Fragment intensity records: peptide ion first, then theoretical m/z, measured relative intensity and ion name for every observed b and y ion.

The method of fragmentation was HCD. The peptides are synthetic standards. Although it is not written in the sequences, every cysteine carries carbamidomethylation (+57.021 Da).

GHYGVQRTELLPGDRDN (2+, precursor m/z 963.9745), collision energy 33
195.088|401 b2
358.151|130 b3
404.189|423 y3
415.172|86 b4
673.290|360 y6
840.434|168 b15^2
897.948|999 b16^2
899.448|326 b8
899.458|326 y8
1028.491|250 b9
1028.501|250 y9
1141.575|102 b10
1254.659|457 b11
1523.760|309 b14

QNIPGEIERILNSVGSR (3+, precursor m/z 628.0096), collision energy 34
175.119|75 y1
243.109|140 b2
319.172|8 y3
356.193|46 b3
418.241|8 y4
501.296|24 y9^2
505.273|12 y5
510.267|8 b5
565.817|17 y10^2
619.316|21 y6
686.881|35 y12^2
715.392|174 y13^2
732.400|8 y7
763.918|999 y14^2
820.460|111 y15^2
845.484|20 y8
877.481|51 y16^2

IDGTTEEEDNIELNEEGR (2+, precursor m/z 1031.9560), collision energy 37
175.119|191 y1
229.118|307 b2
232.140|594 y2
286.140|244 b3
361.183|423 y3
387.187|33 b4
490.226|272 y4
604.269|628 y5
717.353|886 y6
846.395|999 y7
959.479|403 y8
1073.522|851 y9
1188.549|494 y10
1317.592|601 y11
1446.634|538 y12
1575.677|237 y13
1676.725|183 y14
1834.794|23 y16